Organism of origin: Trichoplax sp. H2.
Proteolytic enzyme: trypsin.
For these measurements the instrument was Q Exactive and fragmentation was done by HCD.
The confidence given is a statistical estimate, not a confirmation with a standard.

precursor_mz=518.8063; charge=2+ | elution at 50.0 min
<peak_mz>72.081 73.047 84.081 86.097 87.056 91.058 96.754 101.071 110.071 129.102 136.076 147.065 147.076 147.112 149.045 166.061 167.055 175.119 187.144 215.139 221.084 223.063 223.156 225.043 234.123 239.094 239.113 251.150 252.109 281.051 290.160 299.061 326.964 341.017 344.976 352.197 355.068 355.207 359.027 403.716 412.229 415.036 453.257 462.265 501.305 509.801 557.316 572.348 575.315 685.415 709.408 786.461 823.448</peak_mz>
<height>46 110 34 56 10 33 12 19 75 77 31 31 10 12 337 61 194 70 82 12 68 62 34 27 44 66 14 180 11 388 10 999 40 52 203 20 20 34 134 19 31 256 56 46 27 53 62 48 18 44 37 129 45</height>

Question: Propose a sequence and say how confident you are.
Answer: LHTKPWVR
Reliability: secure, 99%

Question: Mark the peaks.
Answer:
y1	175.119
y4	557.316
y5	685.415
y6	786.461
y7^2+	462.265
b2	251.150
b3	352.197
y7-H2O^2+	453.257
a2	223.156
prec-H2O^2+	509.801
V immonium	72.081
K-NH3 immonium	84.081
L/I immonium	86.097
H immonium	110.071

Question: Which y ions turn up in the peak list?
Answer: y1, y4, y5, y6 and y7.

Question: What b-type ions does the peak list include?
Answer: b2 and b3.

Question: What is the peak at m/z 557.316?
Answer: The peak at m/z 557.316 belongs to y4, i.e. the last 4 residues (PWVR), charge 1+.